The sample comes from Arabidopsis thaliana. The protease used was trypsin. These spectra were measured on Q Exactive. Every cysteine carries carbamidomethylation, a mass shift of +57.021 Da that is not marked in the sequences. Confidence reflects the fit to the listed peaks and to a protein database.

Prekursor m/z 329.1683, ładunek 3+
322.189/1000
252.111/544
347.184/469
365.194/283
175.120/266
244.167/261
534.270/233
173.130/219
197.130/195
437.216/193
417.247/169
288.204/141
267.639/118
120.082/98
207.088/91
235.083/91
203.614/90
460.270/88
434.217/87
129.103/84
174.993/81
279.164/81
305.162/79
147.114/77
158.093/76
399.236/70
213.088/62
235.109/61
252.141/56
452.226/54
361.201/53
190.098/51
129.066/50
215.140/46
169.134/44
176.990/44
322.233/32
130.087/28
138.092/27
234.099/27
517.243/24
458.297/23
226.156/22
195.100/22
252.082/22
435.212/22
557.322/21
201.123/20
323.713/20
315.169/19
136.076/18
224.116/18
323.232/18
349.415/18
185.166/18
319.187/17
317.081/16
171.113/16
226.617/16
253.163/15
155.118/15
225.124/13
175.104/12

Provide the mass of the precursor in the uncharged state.
Multiplying (m/z − 1.00728) by 3 gives a neutral mass of 984.483 Da.

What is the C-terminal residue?
Arginine, written R.

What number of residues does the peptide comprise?
8 residues in total.

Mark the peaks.
y2 = 322.189, b2 = 252.111, b3-H2O = 347.184, b3 = 365.194, y1 = 175.120, y4 = 534.270, int LS-CO = 173.130, y3 = 437.216, y4(2+) = 267.639, immonium F = 120.082, b2-NH3 = 235.083, b4-H2O = 434.217, y2-NH3 = 305.162, y1-NH3 = 158.093, int PD = 213.088, b4 = 452.226, b2-H2O = 234.099, y4-NH3 = 517.243, int LS = 201.123, int NLS = 315.169, a2 = 224.116, b4(2+) = 226.617

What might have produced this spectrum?
HNLSPDFR
Chance of being right: 0.99
Other candidates: none in contention

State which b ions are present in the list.
b2, b3 and b4.

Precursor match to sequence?
Calculated m/z 329.1665 implies an error of +5.4 ppm.

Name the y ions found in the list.
y1, y2, y3 and y4.

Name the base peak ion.
m/z 322.189 corresponds to y2, i.e. the last 2 residues (FR), charge 1+.